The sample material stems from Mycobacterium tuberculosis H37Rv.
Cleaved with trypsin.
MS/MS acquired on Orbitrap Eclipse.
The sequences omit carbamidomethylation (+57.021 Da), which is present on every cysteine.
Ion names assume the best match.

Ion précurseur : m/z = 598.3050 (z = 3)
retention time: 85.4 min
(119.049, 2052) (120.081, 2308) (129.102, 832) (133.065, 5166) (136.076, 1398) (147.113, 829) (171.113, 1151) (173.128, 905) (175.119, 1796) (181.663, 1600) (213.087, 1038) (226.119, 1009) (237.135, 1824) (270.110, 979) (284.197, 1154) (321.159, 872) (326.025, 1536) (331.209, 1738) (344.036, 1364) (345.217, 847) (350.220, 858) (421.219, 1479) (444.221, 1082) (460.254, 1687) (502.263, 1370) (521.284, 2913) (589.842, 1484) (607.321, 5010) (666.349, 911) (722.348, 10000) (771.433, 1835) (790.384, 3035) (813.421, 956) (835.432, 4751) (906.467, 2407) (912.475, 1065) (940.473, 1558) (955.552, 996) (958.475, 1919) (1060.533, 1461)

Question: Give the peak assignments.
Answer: y1 +R (175.119), y3 +VG (331.209), y4 +E (460.254), y5 +F (607.321), y6 +D (722.348), y7 +L (835.432), y8 +A (906.467), y9^2+ +P (502.263), b2 +VH (237.135), b3 +I (350.220), b5 +GN (521.284), b8 +PDG (790.384), b9^2+ +P (444.221), b10 +A (958.475), b10-H2O (940.473), int. IG (171.113), int. PD (213.087), int. GPA (226.119), int. PDG (270.110), F immonium (120.081)

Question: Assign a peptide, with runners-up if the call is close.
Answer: VHIGNPDGPALDFEVGR
Match confidence: very strong

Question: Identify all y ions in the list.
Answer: y1, y3, y4, y5, y6, y7, y8 and y9.

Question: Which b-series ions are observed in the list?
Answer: b2, b3, b5, b8, b9 and b10.

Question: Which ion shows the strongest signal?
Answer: The signal at m/z 722.348 corresponds to y6, namely the last 6 residues (DFEVGR), charge 1+.